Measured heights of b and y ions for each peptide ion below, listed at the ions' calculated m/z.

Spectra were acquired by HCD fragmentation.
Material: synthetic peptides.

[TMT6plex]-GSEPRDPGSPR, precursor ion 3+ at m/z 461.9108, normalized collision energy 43
175.119,290 [y1] 257.143,50 [y5++] 272.172,140 [y2] 287.192,90 [b1]
374.224,230 [b2] 378.714,70 [b5++] 416.225,100 [y4] 436.227,180 [b6++]
441.233,410 [y8++] 503.266,510 [b3] 513.278,1000 [y5] 556.780,50 [b9++]

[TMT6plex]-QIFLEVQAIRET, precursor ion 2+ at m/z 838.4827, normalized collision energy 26
358.229,680 [b1] 405.209,120 [y3] 471.313,610 [b2] 518.293,70 [y4]
589.330,130 [y5] 618.381,370 [b3] 714.432,600 [b10++] 717.389,200 [y6]
731.465,320 [b4] 778.954,770 [b11++] 816.457,1000 [y7] 860.508,830 [b5]
945.500,340 [y8] 959.576,310 [b6] 1058.584,350 [y9] 1087.635,240 [b7]
1158.672,250 [b8] 1205.652,830 [y10] 1271.756,180 [b9] 1318.737,770 [y11]

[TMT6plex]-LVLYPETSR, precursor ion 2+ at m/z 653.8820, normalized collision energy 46
175.119,540 [y1] 262.151,130 [y2] 343.254,950 [b1] 363.199,270 [y3]
442.323,1000 [b2] 492.241,30 [y4] 555.407,830 [b3] 589.294,250 [y5]
718.470,240 [b4] 752.357,100 [y6] 865.441,90 [y7] 964.510,90 [y8]

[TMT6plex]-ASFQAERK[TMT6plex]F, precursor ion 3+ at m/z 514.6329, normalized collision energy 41
166.086,150 [y1] 301.207,330 [b1] 340.226,150 [y3++] 388.239,930 [b2]
440.266,70 [y5++] 504.295,80 [y6++] 510.277,140 [b7++] 523.344,710 [y2]
535.308,1000 [b3] 577.830,100 [y7++] 621.346,360 [y8++] 663.366,730 [b4]
734.403,360 [b5] 808.488,70 [y4] 863.446,290 [b6] 879.525,90 [y5]
1007.584,70 [y6] 1019.547,100 [b7]

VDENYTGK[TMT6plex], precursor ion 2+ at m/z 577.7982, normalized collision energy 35
215.103,230 [b2] 344.145,70 [b3] 376.276,110 [y1] 433.297,720 [y2]
458.188,60 [b4] 534.345,1000 [y3] 621.251,40 [b5] 697.408,250 [y4]
811.451,100 [y5] 940.494,20 [y6] 1055.521,20 [y7]

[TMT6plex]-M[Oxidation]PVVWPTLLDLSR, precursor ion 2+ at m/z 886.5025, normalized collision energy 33
175.119,231 [y1] 375.235,769 [y3] 377.206,1000 [b1] 573.327,77 [b3]
672.395,231 [b4] 858.474,308 [b5] 914.531,461 [y8] 1100.610,231 [y9]
1199.678,154 [y10] 1395.799,615 [y12]

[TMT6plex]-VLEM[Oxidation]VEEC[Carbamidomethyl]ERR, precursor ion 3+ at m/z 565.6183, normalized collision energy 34
166.114,1000 [y2++] 175.119,440 [y1] 230.635,30 [y3++] 310.650,260 [y4++]
329.239,180 [b1] 331.220,80 [y2] 375.172,410 [y5++] 439.693,60 [y6++]
442.323,240 [b2] 460.263,20 [y3] 489.227,80 [y7++] 562.745,60 [y8++]
571.365,540 [b3] 620.293,30 [y4] 683.808,30 [y10++] 718.401,150 [b4]
749.336,20 [y5] 760.868,60 [b10++] 817.469,40 [b5] 878.378,30 [y6]
946.512,30 [b6] 1075.554,10 [b7] 1364.628,30 [b9]

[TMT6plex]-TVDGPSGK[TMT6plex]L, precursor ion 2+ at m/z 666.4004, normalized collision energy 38
331.218,380 [b1] 430.286,170 [b2] 489.360,50 [y2] 501.295,20 [y8++]
545.313,1000 [b3] 546.381,50 [y3] 600.853,110 [b8++] 602.335,100 [b4]
633.413,30 [y4] 730.466,100 [y5] 786.419,30 [b6] 787.488,650 [y6]
843.441,20 [b7] 902.514,120 [y7] 1001.583,80 [y8]

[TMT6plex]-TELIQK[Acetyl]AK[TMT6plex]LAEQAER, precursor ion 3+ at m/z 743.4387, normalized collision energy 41
175.119,990 [y1] 331.218,290 [b1] 375.199,150 [y3] 460.260,990 [b2]
492.800,80 [b6++] 503.257,370 [y4] 573.345,1000 [b3] 587.343,90 [y8++]
622.862,110 [y9++] 632.300,140 [y5] 686.429,580 [b4] 703.337,290 [y6]
706.948,430 [b8++] 763.490,270 [b9++] 771.944,190 [y11++] 799.008,130 [b10++]
814.487,410 [b5] 816.421,270 [y7] 828.486,150 [y12++] 863.529,170 [b11++]
885.028,80 [y13++] 927.559,90 [b12++] 949.549,90 [y14++] 984.593,160 [b6]
1027.599,140 [b14++] 1173.679,70 [y8] 1244.716,100 [y9] 1542.880,80 [y11]

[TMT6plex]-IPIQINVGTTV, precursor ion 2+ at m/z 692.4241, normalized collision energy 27
219.134,718 [y2] 320.182,128 [y3] 343.254,462 [b1] 377.203,90 [y4]
476.271,205 [y5] 553.391,333 [b3] 590.314,90 [y6] 681.450,1000 [b4]
794.534,731 [b5] 908.577,1000 [b6] 1007.645,1000 [b7] 1064.667,475 [b8]
1165.714,321 [b9]

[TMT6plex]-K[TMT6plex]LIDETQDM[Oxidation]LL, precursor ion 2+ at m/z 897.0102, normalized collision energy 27
245.186,30 [y2] 392.221,60 [y3] 507.248,30 [y4] 529.337,50 [b5++]
579.860,40 [b6++] 587.428,60 [b1] 635.307,20 [y5] 643.890,110 [b7++]
700.512,30 [b2] 701.403,800 [b8++] 736.355,30 [y6] 774.921,1000 [b9++]
813.596,70 [b3] 831.463,1000 [b10++] 928.623,130 [b4] 1057.666,50 [b5]
1158.714,50 [b6] 1286.772,40 [b7] 1401.799,40 [b8]

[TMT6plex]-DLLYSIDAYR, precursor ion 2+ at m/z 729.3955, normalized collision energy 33
175.119,360 [y1] 338.182,30 [y2] 345.197,370 [b1] 409.219,1000 [y3]
458.281,250 [b2] 524.246,30 [y4] 571.365,360 [b3] 637.330,30 [y5]
724.362,110 [y6] 734.429,250 [b4] 821.461,200 [b5] 887.426,200 [y7]
934.545,60 [b6] 1000.510,150 [y8] 1049.572,570 [b7] 1113.594,210 [y9]
1120.609,170 [b8] 1283.672,80 [b9]

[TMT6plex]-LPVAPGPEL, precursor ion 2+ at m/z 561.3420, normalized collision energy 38
132.102,30 [y1] 261.145,40 [y2] 343.254,840 [b1] 358.197,390 [y3]
415.219,140 [y4] 440.307,110 [b2] 512.271,410 [y5] 539.375,540 [b3]
610.413,1000 [b4] 707.465,20 [b5] 764.487,260 [b6] 990.582,20 [b8]

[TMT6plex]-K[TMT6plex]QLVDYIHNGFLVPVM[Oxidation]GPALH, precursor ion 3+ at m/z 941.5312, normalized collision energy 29
156.077,830 [y1] 269.161,190 [y2] 414.789,30 [b3++] 437.251,110 [y4]
464.323,60 [b4++] 494.272,210 [y5] 521.837,320 [b5++] 587.428,50 [b1]
603.368,380 [b6++] 641.308,110 [y6] 659.910,670 [b7++] 728.440,770 [b8++]
752.890,130 [y14++] 785.461,400 [b9++] 813.972,190 [b10++] 837.429,880 [y8]
887.506,340 [b11++] 890.964,70 [y16++] 927.639,60 [b4] 936.497,450 [y9]
944.048,480 [b12++] 993.582,1000 [b13++] 1042.666,230 [b5] 1049.581,110 [y10]
1091.643,100 [b15++] 1165.161,60 [b16++] 1193.672,40 [b17++] 1196.650,60 [y11]
1205.729,110 [b6] 1253.671,190 [y12] 1277.716,50 [b19++] 1318.813,260 [b7]
1334.258,110 [b20++] 1367.714,60 [y13] 1504.773,40 [y14]